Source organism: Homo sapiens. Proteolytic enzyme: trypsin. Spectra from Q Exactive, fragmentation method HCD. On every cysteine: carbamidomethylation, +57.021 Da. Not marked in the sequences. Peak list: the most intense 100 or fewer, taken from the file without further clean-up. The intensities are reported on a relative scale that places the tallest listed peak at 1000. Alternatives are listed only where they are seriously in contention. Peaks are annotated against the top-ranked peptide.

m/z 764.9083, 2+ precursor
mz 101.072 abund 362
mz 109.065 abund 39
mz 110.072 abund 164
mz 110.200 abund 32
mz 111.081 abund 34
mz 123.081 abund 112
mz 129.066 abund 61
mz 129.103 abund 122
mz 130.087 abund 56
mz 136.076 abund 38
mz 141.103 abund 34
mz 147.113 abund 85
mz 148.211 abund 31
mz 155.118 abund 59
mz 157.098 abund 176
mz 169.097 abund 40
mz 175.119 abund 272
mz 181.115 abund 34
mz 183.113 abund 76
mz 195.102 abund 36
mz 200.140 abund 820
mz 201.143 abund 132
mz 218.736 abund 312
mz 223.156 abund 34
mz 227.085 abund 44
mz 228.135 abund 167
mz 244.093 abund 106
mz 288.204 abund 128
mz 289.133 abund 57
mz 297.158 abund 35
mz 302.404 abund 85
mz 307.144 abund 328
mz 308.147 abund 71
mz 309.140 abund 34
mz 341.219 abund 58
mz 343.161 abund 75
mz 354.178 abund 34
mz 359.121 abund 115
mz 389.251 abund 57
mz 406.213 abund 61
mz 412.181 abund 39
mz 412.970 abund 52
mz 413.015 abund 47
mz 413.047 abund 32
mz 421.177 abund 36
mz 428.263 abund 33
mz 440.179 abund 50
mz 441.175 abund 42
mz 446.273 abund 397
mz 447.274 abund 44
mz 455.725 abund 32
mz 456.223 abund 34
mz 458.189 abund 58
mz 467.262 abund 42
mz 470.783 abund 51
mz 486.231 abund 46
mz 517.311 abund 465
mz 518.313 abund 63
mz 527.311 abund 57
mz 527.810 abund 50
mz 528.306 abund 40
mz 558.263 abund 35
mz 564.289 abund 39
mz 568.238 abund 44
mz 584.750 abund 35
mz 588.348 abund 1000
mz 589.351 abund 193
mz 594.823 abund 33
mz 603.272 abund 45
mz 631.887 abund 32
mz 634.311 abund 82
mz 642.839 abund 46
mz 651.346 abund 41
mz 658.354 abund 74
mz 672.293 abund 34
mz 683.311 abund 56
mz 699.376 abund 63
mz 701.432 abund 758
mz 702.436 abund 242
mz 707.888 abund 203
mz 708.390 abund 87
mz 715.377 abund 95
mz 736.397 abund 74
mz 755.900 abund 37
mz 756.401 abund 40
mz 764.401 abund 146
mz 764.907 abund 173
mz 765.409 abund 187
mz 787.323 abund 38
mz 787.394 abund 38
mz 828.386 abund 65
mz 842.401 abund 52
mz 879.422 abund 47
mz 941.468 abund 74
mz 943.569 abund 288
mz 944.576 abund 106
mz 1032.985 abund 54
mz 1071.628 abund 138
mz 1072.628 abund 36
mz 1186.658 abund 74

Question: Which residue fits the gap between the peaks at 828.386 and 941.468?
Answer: Gap of 113.082 observed, consistent with residue mass 113.084 for leucine or isoleucine (L/I).

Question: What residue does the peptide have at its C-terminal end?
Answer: Arginine (R).

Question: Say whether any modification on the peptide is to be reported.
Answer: Yes. Modification entry: a diglycine remnant of ubiquitin on K7.

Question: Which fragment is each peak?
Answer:
* 175.119 = y1 +R
* 288.204 = y2 +L
* 389.251 = y3 +T
* 446.273 = y4 +G
* 517.311 = y5 +A
* 588.348 = y6 +A
* 701.432 = y7 +I
* 943.569 = y8 +K(gg)
* 1071.628 = y9 +Q
* 1186.658 = y10 +D
* 651.346 = y11++ +D
* 715.377 = y13++ +GA
* 157.098 = b2 +VG
* 228.135 = b3 +A
* 343.161 = b4 +D
* 458.189 = b5 +D
* 828.386 = b7 +QK(gg)
* 941.468 = b8 +I
* 428.263 = y4-H2O
* 527.311 = y9-H2O++
* 440.179 = b5-H2O
* 568.238 = b6-H2O
* 129.103 = a2
* 200.140 = a3
* 755.900 = precursor-H2O++
* 756.401 = precursor-NH3++
* 764.907 = precursor++
* 129.066 = int GA
* 244.093 = int DQ
* 359.121 = int DDQ
* 486.231 = int DQK(gg)
* 101.072 = Q immonium
* 201.143 = a3 iso1
* 447.274 = y4 iso1
* 518.313 = y5 iso1
* 527.810 = y9-H2O++ iso1
* 528.306 = y9-H2O++ iso2
* 589.351 = y6 iso1
* 702.436 = y7 iso1
* 765.409 = precursor++ iso1
* 944.576 = y8 iso1
* 1072.628 = y9 iso1

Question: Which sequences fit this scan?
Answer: VGADDQK(gg)IAAGTLR, 99%

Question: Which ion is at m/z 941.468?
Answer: That peak, m/z 941.468, is b8: the first 8 residues (VGADDQKI), charge 1+.

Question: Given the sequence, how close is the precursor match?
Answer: The theoretical m/z is 764.9075, which gives an error of +1.0 ppm.

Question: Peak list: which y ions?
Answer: y1, y2, y3, y4, y5, y6, y7, y8, y9, y10, y11 and y13.

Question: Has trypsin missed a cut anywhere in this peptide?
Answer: The peptide contains none.